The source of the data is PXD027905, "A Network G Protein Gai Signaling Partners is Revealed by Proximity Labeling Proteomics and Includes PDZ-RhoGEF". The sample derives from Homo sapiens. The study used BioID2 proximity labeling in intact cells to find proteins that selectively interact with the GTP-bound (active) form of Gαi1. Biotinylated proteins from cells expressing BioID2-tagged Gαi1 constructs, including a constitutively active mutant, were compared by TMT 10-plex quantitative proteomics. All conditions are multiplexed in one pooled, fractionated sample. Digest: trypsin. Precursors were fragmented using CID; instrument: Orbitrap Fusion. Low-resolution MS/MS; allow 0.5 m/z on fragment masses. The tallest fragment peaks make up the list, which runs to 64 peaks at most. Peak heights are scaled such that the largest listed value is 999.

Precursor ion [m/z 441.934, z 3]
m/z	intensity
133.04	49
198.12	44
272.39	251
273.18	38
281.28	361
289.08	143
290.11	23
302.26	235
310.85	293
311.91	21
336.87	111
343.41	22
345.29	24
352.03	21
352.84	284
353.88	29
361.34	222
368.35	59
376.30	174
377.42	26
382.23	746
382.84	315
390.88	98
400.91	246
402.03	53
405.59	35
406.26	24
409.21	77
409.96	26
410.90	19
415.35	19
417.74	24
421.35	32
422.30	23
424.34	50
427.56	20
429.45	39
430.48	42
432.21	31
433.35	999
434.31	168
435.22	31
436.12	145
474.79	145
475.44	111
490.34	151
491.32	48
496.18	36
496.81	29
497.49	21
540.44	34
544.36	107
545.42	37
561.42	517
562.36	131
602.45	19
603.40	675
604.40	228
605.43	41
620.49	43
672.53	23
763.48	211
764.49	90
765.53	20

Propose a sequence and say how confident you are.
1. (tmt)-IFLC(cam)QGK(tmt), probability 0.99

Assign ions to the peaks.
y1+ = 376.30; y2+ = 433.35; y3+ = 561.42; y3++ = 281.28; y4++ = 361.34; y5++ = 417.74; b1+ = 343.41; b2+ = 490.34; b3+ = 603.40; b3++ = 302.26; b4+ = 763.48; b4++ = 382.23; b6++ = 474.79; y2-H2O+ = 415.35; y3-NH3+ = 544.36; parent-H2O+++ = 436.12; y1+ isotope = 377.42; y2+ isotope = 434.31; y3-NH3+ isotope = 545.42; y3+ isotope = 562.36; b3+ isotope = 604.40; b4+ isotope = 764.49

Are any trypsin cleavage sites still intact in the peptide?
No missed sites.

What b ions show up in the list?
b1, b2, b3, b4 and b6.

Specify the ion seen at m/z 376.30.
m/z 376.30 is assigned as y1+, that is, the last residue (K), charge 1+.

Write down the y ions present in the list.
y1, y2, y3, y4 and y5.